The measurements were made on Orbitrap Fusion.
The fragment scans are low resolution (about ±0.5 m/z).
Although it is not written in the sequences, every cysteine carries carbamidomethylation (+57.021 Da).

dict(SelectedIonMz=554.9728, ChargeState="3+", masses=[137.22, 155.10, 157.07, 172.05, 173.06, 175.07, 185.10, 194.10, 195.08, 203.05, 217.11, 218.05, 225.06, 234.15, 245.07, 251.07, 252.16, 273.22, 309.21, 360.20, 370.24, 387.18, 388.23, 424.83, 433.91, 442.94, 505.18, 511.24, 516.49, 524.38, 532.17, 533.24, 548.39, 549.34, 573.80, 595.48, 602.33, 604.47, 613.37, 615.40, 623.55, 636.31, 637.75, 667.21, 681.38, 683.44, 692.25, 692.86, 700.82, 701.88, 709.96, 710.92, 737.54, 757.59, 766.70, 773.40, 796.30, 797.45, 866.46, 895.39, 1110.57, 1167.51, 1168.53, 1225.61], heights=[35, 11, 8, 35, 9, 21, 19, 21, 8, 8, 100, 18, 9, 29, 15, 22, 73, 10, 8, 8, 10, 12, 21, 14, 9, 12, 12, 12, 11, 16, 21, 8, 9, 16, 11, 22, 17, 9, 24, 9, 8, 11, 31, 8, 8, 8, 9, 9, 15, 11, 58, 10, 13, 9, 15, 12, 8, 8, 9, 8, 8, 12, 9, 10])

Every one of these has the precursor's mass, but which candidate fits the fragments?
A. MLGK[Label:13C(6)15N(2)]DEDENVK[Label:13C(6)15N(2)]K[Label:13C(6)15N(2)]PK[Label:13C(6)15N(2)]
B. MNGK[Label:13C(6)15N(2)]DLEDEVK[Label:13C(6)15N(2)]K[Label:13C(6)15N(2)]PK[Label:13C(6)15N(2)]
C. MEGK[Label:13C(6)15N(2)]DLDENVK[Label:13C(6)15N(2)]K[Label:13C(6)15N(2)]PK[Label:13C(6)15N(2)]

Selected: A, MLGK[Label:13C(6)15N(2)]DEDENVK[Label:13C(6)15N(2)]K[Label:13C(6)15N(2)]PK[Label:13C(6)15N(2)].

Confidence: confident
Matched peaks: 137.22 y1-18; 155.10 y1; 217.11 a2; 234.15 y2-18; 245.07 b2; 252.16 y2; 370.24 y3-18; 388.23 y3; 433.91 y7^2+; 524.38 y4; 604.47 y10-18^2+; 613.37 y10^2+; 623.55 y5; 681.38 y11^2+; 709.96 y12^2+; 737.54 y6; 757.59 y13-18^2+; 766.70 y13^2+; 797.45 b7; 866.46 y7; 1110.57 y9; 1225.61 y10